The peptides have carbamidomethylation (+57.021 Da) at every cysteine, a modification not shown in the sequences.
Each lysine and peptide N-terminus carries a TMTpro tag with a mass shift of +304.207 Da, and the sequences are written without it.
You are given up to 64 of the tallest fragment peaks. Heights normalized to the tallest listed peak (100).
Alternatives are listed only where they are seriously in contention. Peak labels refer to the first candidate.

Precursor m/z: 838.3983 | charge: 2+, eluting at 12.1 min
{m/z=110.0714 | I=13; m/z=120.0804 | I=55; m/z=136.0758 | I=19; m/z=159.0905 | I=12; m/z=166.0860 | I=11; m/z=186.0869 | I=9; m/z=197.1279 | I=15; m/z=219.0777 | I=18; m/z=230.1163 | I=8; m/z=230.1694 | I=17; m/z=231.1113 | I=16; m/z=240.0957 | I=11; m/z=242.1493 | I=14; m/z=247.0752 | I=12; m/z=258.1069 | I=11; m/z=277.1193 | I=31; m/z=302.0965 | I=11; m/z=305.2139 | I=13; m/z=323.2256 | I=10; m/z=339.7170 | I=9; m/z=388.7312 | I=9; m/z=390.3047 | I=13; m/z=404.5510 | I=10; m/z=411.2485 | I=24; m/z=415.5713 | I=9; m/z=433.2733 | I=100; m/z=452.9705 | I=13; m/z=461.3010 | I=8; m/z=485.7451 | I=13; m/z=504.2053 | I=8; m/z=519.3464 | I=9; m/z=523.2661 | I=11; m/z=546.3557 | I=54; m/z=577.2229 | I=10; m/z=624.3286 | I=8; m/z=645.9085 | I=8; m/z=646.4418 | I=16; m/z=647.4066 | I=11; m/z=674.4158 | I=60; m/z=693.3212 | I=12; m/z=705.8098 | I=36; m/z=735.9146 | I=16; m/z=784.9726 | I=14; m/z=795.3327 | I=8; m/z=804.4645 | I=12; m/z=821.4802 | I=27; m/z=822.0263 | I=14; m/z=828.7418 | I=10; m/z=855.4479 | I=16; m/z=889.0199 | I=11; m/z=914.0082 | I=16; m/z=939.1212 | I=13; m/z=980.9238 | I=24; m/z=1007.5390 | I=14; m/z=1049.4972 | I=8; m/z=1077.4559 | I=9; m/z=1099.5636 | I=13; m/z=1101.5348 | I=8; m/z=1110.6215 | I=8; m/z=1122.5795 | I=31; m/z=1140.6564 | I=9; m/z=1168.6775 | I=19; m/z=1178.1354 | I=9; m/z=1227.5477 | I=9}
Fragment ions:
120.08  Imm-F
166.09  y(1)
277.12  y(2)-H2O
302.10  internal ADD
305.21  cleaved tag
433.27  b(1)
546.36  b(2)
674.42  b(3)
804.46  b(4)-NH3
821.48  b(4)
1007.54  b(6)
1122.58  b(7)
Likeliest peptide: QIQFADDMQEF, confident
Modified residues: only the fixed ones; Share of listed intensity explained: 39%; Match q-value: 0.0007; From protein: S-adenosylhomocysteine hydrolase-like protein 1 (AHCYL1, O43865); Protein's organism: Homo sapiens; Precursor neutral mass: 1674.782 Da

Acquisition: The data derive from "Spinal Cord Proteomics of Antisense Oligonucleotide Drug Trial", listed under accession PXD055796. The sample was prepared from Homo sapiens. Sample details: run type: fraction series; material: spinal cord tissue; extract: high-pH reversed-phase peptide fraction; fraction: 49. Enzyme: trypsin. Acquired on Orbitrap Astral with HCD.